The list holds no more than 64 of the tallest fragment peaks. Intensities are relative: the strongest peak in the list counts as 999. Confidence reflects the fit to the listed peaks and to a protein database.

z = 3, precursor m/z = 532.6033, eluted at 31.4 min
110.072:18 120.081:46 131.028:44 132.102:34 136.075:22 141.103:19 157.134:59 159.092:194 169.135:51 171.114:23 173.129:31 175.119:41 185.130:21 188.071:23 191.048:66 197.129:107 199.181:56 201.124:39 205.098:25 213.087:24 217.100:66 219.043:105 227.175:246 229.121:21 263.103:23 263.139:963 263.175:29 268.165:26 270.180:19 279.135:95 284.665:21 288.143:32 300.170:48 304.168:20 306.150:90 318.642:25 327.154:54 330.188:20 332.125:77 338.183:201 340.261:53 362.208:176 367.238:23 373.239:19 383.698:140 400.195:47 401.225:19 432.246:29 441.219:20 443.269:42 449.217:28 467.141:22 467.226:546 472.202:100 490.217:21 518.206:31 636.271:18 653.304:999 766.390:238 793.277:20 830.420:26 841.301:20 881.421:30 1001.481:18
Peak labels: 441.219 (y3), 653.304 (y5), 327.154 (y5^2), 766.390 (y6), 383.698 (y6^2), 400.195 (b3), 830.420 (b7), 636.271 (y5-NH3), 318.642 (y5-NH3^2), 120.081 (Imm-F), 136.075 (Imm-Y)
Best match: ERNPVFSLPDMKY - 80%; else none of these - 20%

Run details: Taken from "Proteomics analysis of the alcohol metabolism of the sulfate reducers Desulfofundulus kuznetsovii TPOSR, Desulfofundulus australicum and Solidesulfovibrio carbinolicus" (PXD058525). Experimental condition: organism: Desulfofundulus kuznetsovii; strain: TPOSR; material: cells; genotype: wild type; treatment: electron donor: butanol; dose: 5 mM; medium: sulfate basal medium with cobalt and vitamin B12; time: mid-exponential phase; setting: 55 °C. Peptides were generated by digestion with trypsin. MS/MS on Orbitrap Exploris 480, fragmentation by HCD.